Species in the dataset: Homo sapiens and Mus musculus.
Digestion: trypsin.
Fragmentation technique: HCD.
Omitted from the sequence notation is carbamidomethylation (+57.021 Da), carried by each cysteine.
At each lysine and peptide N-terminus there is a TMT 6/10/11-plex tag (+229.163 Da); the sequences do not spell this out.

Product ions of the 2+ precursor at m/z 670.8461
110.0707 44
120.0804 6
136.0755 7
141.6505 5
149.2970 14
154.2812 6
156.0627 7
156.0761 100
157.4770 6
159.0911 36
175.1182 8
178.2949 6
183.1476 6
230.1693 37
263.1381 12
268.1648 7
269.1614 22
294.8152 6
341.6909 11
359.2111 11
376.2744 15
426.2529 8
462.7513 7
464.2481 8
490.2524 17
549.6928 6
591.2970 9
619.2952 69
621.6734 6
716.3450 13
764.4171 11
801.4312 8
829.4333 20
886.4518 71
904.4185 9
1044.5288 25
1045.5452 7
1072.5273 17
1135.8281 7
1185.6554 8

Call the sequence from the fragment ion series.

Since the precursor at m/z 670.8461 has charge 2+, its neutral mass is 1339.678 Da.

In the b series, reading runs from the N-terminus and begins at a proton (1.007):
b1 359.2111: +358.2038 = E with the terminal +229.16
b2 490.2524: +131.0413 = M
b3 619.2952: +129.0428 = E
b4 716.3450: +97.0498 = P
b5 829.4333: +113.0883 = L/I
b6 886.4518: +57.0185 = G
b7 1072.5273: +186.0755 = W
Last b ion to whole peptide (MH+, less water): 250.15 = perhaps H + L/I (order unknown)

The steps fix EMEPLGW[gap 250.15], where a mass stands for residues that they leave open. Each L may be isoleucine.

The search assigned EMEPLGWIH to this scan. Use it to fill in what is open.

The gap of 250.15 is IH, calculated 250.143.
The peptide's calculated mass is 1339.680 Da.

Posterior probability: 99%
Fragment ions: y1 at 156.08, y2 at 269.16, b1 at 359.21, b2 at 490.25, b3 at 619.30, b4 at 716.35, b5 at 829.43, b6 at 886.45, b7 at 1072.53, a3 at 591.30, a5 at 801.43, a7 at 1044.53, int PLG at 268.16, imm H at 110.07, imm W at 159.09, intact tag at 230.17